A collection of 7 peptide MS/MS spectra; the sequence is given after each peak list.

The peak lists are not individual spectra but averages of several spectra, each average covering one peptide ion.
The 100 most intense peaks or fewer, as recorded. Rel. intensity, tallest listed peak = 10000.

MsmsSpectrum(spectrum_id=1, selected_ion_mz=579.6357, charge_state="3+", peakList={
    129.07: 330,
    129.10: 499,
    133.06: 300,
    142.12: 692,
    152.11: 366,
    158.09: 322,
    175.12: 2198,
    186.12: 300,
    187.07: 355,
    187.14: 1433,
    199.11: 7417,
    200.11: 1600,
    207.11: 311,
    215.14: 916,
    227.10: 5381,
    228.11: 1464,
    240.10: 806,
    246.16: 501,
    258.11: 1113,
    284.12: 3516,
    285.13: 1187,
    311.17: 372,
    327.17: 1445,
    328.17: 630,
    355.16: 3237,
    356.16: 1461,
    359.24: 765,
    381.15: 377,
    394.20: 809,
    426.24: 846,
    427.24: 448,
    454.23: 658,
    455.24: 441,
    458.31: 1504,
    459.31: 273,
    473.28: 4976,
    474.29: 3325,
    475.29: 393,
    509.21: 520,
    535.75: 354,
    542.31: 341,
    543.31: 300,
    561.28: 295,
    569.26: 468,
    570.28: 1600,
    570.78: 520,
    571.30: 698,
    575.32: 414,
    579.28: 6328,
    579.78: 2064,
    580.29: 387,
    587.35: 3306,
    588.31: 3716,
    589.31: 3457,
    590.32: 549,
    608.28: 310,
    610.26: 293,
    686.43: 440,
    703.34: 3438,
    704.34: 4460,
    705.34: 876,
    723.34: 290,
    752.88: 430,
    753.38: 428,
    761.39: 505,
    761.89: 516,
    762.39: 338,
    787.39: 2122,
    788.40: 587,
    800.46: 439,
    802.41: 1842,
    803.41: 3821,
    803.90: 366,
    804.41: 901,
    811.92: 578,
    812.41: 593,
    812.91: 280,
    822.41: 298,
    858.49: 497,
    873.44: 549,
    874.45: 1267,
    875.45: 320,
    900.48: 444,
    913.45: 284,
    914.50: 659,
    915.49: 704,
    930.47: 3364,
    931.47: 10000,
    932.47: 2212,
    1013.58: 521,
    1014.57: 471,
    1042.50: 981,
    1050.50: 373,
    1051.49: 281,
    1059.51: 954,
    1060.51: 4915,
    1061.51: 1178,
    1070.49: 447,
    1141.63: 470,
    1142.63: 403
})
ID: LTDAGHQVN[Deamidated]NVEVIAR
Reliability: 0.95
Share of listed intensity explained: 15%
Peaks accounted for: 175.12 is y1, 246.16 is y2, 359.24 is y3, 458.31 is y4, 587.35 is y5, 686.43 is y6, 800.46 is y7, 915.49 is y8, 1014.57 is y9, 761.89 is y14²⁺, 215.14 is b2, 723.34 is b7, 822.41 is b8, 158.09 is y1-NH3, 752.88 is y14-H2O²⁺, 803.41 is y15-H2O²⁺, 187.14 is a2, 459.31 is y4 M+1, 753.38 is y14-H2O²⁺ M+1, 762.39 is y14²⁺ M+1, 803.90 is y15-H2O²⁺ M+1

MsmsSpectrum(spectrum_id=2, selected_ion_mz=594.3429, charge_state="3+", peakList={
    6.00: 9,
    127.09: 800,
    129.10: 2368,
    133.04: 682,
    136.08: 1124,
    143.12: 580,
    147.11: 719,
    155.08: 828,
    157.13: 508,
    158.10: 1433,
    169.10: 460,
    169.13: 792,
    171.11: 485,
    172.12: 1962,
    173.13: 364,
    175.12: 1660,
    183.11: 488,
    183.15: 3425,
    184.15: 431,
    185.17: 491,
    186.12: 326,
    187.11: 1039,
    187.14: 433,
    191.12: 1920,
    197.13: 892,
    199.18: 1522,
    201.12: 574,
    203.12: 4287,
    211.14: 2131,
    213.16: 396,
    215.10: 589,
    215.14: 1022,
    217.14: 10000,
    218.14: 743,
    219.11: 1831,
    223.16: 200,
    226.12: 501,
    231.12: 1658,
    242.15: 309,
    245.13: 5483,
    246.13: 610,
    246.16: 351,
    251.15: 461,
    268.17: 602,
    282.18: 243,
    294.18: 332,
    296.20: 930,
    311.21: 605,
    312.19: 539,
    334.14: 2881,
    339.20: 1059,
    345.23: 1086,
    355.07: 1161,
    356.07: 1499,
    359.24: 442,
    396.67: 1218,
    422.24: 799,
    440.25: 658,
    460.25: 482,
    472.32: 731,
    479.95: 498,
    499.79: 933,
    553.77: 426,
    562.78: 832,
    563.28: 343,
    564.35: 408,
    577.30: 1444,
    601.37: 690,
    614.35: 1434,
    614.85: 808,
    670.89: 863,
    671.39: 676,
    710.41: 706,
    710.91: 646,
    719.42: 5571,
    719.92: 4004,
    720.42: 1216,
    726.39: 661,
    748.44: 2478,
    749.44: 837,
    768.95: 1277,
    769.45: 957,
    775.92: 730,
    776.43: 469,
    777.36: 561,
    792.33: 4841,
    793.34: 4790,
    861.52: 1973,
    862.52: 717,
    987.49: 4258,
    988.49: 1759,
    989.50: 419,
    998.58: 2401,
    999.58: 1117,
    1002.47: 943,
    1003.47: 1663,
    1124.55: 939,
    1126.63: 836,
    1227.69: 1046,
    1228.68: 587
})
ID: MIVPLTQHLFELIAR
Reliability: 0.99
Share of listed intensity explained: 43%
Peaks accounted for: 175.12 is y1, 246.16 is y2, 359.24 is y3, 472.32 is y4, 601.37 is y5, 748.44 is y6, 861.52 is y7, 998.58 is y8, 499.79 is y8²⁺, 1126.63 is y9, 1227.69 is y10, 614.35 is y10²⁺, 670.89 is y11²⁺, 719.42 is y12²⁺, 479.95 is y12³⁺, 768.95 is y13²⁺, 245.13 is b2, 710.41 is y12-H2O²⁺, 217.14 is a2, 294.18 is internal PLT-H2O, 312.19 is internal PLT, 440.25 is internal PLTQ, 577.30 is internal PLTQH, 218.14 is a2 M+1, 246.13 is b2 M+1, 614.85 is y10²⁺ M+1, 671.39 is y11²⁺ M+1, 710.91 is y12-H2O²⁺ M+1, 719.92 is y12²⁺ M+1, 720.42 is y12²⁺ M+2, 749.44 is y6 M+1, 769.45 is y13²⁺ M+1, 862.52 is y7 M+1, 999.58 is y8 M+1, 1228.68 is y10 M+1

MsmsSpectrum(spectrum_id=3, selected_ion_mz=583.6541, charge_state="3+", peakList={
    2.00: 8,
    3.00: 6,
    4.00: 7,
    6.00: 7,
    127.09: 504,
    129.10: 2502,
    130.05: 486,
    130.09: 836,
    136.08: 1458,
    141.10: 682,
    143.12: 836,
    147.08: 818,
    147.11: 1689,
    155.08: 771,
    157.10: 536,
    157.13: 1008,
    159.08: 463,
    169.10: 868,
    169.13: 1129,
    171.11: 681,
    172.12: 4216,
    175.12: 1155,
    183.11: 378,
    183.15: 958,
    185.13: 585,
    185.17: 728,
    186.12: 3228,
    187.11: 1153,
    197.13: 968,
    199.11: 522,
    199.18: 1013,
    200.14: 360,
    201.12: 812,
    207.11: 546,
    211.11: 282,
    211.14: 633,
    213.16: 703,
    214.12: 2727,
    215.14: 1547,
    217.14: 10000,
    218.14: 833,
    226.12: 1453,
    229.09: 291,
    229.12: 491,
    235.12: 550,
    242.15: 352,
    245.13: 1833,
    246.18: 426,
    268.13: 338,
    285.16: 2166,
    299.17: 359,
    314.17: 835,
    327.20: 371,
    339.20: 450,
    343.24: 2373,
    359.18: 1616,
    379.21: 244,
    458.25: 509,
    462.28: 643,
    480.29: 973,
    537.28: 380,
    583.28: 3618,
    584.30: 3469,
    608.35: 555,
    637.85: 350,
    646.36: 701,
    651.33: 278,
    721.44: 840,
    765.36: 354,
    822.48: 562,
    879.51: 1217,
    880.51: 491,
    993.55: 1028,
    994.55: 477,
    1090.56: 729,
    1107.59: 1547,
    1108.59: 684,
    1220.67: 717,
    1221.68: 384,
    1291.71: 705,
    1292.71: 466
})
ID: MINVALNNGTLQHPVK
Reliability: 0.99
Share of listed intensity explained: 63%
Peaks accounted for: 147.11 is y1, 246.18 is y2, 343.24 is y3, 480.29 is y4, 608.35 is y5, 721.44 is y6, 822.48 is y7, 879.51 is y8, 993.55 is y9, 1107.59 is y10, 1220.67 is y11, 1291.71 is y12, 646.36 is y12²⁺, 245.13 is b2, 359.18 is b3, 458.25 is b4, 129.10 is y1-H2O, 130.09 is y1-NH3, 462.28 is y4-H2O, 1090.56 is y10-NH3, 637.85 is y12-NH3²⁺, 217.14 is a2, 143.12 is internal VA-CO, 157.13 is internal AL-CO, 159.08 is internal GT, 169.13 is internal PV-CO, 171.11 is internal VA, 185.13 is internal AL, 186.12 is internal NV-CO, 197.13 is internal PV, 214.12 is internal NV, 215.14 is internal TL, 229.09 is internal NN, 235.12 is internal HP, 242.15 is internal LQ, 285.16 is internal NVA, 299.17 is internal ALN, 327.20 is internal INV, 379.21 is internal LQH, 218.14 is a2 M+1, 880.51 is y8 M+1, 994.55 is y9 M+1, 1108.59 is y10 M+1, 1221.68 is y11 M+1, 1292.71 is y12 M+1

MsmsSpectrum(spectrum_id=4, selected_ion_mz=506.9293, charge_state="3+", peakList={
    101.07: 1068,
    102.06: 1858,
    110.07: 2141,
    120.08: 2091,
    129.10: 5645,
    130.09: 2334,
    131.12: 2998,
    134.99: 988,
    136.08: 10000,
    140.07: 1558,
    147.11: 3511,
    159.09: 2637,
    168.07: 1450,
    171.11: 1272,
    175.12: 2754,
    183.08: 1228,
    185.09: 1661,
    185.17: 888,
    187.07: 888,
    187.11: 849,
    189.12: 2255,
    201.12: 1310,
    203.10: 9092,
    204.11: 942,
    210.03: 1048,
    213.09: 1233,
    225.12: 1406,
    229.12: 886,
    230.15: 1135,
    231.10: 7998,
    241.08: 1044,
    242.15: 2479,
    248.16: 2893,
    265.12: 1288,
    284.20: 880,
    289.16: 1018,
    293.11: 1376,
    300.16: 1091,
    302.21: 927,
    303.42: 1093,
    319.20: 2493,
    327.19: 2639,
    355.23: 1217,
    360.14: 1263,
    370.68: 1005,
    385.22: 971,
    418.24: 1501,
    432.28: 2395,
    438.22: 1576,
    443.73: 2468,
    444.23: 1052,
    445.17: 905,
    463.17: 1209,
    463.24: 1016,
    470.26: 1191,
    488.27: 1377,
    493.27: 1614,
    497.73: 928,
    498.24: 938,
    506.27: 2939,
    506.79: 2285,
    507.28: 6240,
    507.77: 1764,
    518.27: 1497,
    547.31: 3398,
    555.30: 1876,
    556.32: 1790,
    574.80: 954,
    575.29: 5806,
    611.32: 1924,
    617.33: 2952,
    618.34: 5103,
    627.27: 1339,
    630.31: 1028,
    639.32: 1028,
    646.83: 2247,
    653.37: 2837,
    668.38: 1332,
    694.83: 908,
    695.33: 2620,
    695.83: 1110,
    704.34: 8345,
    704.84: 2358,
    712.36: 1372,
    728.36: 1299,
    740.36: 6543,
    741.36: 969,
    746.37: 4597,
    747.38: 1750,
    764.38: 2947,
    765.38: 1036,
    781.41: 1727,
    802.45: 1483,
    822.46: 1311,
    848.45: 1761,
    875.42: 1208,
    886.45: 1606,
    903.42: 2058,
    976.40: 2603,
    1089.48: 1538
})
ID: LQEYVAM[Oxidation]LHTAAR
Reliability: 0.99
Share of listed intensity explained: 18%
Peaks accounted for: 175.12 is y1, 418.24 is y4, 555.30 is y5, 668.38 is y6, 886.45 is y8, 443.73 is y8²⁺, 493.27 is y9²⁺, 574.80 is y10²⁺, 639.32 is y11²⁺, 242.15 is b2, 822.46 is y8-CH4SO, 630.31 is y11-H2O²⁺, 694.83 is y12-NH3²⁺, 225.12 is b2-NH3, 101.07 is imm Q, 102.06 is imm E, 110.07 is imm H, 136.08 is imm Y, 444.23 is y8²⁺ M+1

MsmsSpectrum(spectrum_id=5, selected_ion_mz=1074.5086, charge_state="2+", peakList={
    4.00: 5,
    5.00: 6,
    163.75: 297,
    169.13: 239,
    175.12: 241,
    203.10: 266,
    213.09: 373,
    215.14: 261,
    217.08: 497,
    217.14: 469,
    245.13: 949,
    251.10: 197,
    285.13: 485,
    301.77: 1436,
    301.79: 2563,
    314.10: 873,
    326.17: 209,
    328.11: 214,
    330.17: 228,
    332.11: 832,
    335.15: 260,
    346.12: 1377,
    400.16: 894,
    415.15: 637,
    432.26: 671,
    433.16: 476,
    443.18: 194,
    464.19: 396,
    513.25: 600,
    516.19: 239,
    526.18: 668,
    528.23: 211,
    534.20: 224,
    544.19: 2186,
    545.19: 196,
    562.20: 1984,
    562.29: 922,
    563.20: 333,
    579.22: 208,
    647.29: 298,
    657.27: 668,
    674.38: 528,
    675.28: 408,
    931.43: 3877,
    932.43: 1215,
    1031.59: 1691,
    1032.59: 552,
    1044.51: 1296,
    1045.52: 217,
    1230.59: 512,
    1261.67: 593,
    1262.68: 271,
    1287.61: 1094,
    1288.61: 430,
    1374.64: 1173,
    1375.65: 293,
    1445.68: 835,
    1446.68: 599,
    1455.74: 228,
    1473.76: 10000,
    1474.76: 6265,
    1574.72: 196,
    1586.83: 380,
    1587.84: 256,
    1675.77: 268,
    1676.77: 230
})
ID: LMVETEASGWLPAALDEC[Carbamidomethyl]R
Reliability: 0.99
Share of listed intensity explained: 26%
Peaks accounted for: 175.12 is y1, 335.15 is y2, 464.19 is y3, 579.22 is y4, 931.43 is y8, 1044.51 is y9, 1230.59 is y10, 1287.61 is y11, 1374.64 is y12, 1445.68 is y13, 1574.72 is y14, 1675.77 is y15, 245.13 is b2, 217.14 is a2, 330.17 is internal VET, 932.43 is y8 M+1, 1045.52 is y9 M+1, 1288.61 is y11 M+1, 1375.65 is y12 M+1, 1446.68 is y13 M+1, 1676.77 is y15 M+1

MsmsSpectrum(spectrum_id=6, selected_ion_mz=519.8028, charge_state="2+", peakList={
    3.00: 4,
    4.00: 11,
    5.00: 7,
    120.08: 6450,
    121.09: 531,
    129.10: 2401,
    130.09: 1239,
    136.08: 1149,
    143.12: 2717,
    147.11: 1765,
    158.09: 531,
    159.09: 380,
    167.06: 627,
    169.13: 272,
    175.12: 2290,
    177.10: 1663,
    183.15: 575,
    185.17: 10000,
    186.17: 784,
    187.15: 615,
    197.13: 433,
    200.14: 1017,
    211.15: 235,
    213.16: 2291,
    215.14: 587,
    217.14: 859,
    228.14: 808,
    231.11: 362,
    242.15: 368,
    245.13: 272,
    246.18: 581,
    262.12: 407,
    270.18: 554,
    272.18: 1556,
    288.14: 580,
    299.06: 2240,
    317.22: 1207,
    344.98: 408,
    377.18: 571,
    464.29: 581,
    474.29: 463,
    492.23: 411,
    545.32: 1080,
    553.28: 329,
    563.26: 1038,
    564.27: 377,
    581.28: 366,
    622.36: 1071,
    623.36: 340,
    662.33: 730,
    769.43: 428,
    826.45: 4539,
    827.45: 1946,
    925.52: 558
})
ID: LVGFGTFAVK
Reliability: 0.99
Share of listed intensity explained: 60%
Peaks accounted for: 147.11 is y1, 246.18 is y2, 317.22 is y3, 464.29 is y4, 622.36 is y6, 769.43 is y7, 826.45 is y8, 925.52 is y9, 213.16 is b2, 270.18 is b3, 129.10 is y1-H2O, 130.09 is y1-NH3, 185.17 is a2, 262.12 is internal GFG, 377.18 is internal GTFA, 120.08 is imm F, 121.09 is imm F M+1, 186.17 is a2 M+1, 623.36 is y6 M+1, 827.45 is y8 M+1

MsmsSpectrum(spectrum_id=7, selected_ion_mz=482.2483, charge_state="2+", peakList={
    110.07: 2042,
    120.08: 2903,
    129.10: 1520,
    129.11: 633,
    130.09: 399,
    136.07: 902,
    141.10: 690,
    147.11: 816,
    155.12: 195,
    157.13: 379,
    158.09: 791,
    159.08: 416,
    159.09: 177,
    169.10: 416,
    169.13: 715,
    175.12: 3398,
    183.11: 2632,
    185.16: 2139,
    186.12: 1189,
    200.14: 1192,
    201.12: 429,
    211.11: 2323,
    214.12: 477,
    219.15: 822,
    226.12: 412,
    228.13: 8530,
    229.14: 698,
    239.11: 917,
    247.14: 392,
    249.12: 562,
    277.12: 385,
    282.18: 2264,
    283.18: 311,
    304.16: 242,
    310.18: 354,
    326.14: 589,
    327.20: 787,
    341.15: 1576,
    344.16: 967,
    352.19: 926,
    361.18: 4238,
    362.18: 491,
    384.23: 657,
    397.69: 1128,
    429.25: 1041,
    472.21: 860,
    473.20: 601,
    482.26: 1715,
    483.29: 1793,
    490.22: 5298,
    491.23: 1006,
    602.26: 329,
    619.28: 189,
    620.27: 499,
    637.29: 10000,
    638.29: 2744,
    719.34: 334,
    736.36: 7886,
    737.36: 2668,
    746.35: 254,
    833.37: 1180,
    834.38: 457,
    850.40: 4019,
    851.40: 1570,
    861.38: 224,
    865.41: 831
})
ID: LNVFEGER
Reliability: 0.99
Share of listed intensity explained: 71%
Peaks accounted for: 175.12 is y1, 304.16 is y2, 361.18 is y3, 490.22 is y4, 637.29 is y5, 736.36 is y6, 850.40 is y7, 228.13 is b2, 327.20 is b3, 158.09 is y1-NH3, 344.16 is y3-NH3, 472.21 is y4-H2O, 473.20 is y4-NH3, 619.28 is y5-H2O, 620.27 is y5-NH3, 833.37 is y7-NH3, 211.11 is b2-NH3, 310.18 is b3-NH3, 200.14 is a2, 186.12 is internal NV-CO, 214.12 is internal NV, 219.15 is internal VF-CO, 247.14 is internal VF, 249.12 is internal FE-CO, 277.12 is internal FE, 120.08 is imm F, 129.11 is imm R, 229.14 is b2 M+1, 362.18 is y3 M+1, 491.23 is y4 M+1, 638.29 is y5 M+1, 737.36 is y6 M+1, 834.38 is y7-NH3 M+1, 851.40 is y7 M+1

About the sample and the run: Sample origin: Escherichia coli. Fragmentation | HCD.